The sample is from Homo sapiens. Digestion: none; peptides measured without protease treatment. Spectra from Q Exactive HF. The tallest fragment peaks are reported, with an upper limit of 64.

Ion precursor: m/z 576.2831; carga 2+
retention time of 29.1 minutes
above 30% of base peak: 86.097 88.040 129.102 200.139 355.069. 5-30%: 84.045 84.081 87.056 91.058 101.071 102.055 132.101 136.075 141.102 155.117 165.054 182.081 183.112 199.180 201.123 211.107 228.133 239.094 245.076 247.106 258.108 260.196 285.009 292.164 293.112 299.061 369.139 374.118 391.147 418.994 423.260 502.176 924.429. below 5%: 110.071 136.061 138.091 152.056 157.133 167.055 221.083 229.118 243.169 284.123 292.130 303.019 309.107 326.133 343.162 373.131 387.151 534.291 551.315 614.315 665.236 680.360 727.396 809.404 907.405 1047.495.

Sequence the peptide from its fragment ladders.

Precursor (2+) at m/z 576.2831: neutral mass 1150.552 Da.

y ions: C-terminus first, starting mass water plus a proton (19.018):
y1 132.101: +113.083 = L/I
y2 260.196: +128.095 = K
y3 423.260: +163.064 = Y
y4 551.315: +128.055 = Q
y5 680.360: +129.045 = E
y6 809.404: +129.044 = E
y7 924.429: +115.025 = D
Remainder from the last y ion to MH+: 227.13 = a gap that may be A + R, or L/I + N, or Q + V (this step gives no order)

Reading from the N-terminal end, the b series starts at a proton (1.007):
b2 228.133: +227.126 = a gap that may be A + R, or L/I + N, or Q + V (this step gives no order)
b3 343.162: +115.029 = D

The steps fix [gap 227.126]DEEQYKL, where a mass stands for residues that they leave open. Read L as L or I.

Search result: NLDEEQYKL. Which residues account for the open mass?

Gap 227.126 -> NL (227.127)
Total: 1150.551 Da calculated, 1150.552 Da from the precursor.

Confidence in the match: 99%
Ion assignments: imm. E-H2O (84.045), imm. K-NH3 (84.081), imm. L/I (86.097), a1 (87.056), imm. D (88.040), imm. Q (101.071), imm. E (102.055), y1 (132.101), imm. Y (136.075), a2 (200.139), internal-LD-CO (201.123), b2-NH3 (211.107), b2 (228.133), internal-LD (229.118), y2-NH3 (243.169), internal-DE (245.076), internal-EQ (258.108), y2 (260.196), internal-QY (292.130), internal-YK (292.164), b3-NH3 (326.133), b3 (343.162), internal-EEQ-H2O (369.139), internal-DEE (374.118), internal-EEQ (387.151), y3 (423.260), internal-DEEQ (502.176), y4-NH3 (534.291), y4 (551.315), y5 (680.360), y6 (809.404), y7-NH3 (907.405), y7 (924.429)